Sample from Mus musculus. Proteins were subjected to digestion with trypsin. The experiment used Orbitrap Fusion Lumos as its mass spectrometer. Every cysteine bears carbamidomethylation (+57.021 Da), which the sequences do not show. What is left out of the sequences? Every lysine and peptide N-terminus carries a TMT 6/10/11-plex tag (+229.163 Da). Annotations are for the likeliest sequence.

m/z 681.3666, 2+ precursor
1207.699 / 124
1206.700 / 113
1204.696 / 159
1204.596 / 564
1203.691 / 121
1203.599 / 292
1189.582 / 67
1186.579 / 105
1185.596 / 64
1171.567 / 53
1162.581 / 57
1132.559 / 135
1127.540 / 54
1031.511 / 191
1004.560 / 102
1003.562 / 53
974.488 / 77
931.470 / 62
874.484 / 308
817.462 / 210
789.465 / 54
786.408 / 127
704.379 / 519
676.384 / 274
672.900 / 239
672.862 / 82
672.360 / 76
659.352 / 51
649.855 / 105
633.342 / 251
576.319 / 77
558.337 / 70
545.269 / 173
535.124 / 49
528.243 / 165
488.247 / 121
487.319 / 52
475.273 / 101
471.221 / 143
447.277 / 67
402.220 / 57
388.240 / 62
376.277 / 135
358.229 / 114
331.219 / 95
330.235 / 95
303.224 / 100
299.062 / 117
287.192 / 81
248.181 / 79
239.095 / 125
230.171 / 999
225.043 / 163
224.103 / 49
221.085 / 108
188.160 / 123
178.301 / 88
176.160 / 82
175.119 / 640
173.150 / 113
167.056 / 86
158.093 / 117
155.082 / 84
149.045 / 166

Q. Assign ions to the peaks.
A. 175.119: y(1) +R, 488.247: y(4) +PSE, 545.269: y(5) +G, 786.408: y(8) +GAL, 974.488: y(10) +ST, 1031.511: y(11) +G, 331.219: b(1) +T, 388.240: b(2) +G, 475.273: b(3) +S, 576.319: b(4) +T, 633.342: b(5) +G, 704.379: b(6) +A, 817.462: b(7) +L, 874.484: b(8) +G, 158.093: y(1)-NH3, 471.221: y(4)-NH3, 528.243: y(5)-NH3, 303.224: a(1), 447.277: a(3), 676.384: a(6), 789.465: a(7), 672.360: parent-H2O++, 230.171: intact tag, 672.862: parent-H2O++ M+1

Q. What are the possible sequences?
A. TGSTGALGPSER
Est. probability: 0.99
Not ruled out: -

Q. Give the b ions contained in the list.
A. b1, b2, b3, b4, b5, b6, b7 and b8.

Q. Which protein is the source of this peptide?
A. Protein phosphatase 1 regulatory subunit 12C (Ppp1r12c, Q3UMT1), residues 429 to 440.

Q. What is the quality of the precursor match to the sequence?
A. The calculated m/z is 681.3648, so the error is +2.7 ppm.

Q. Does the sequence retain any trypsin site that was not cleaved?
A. The peptide contains none.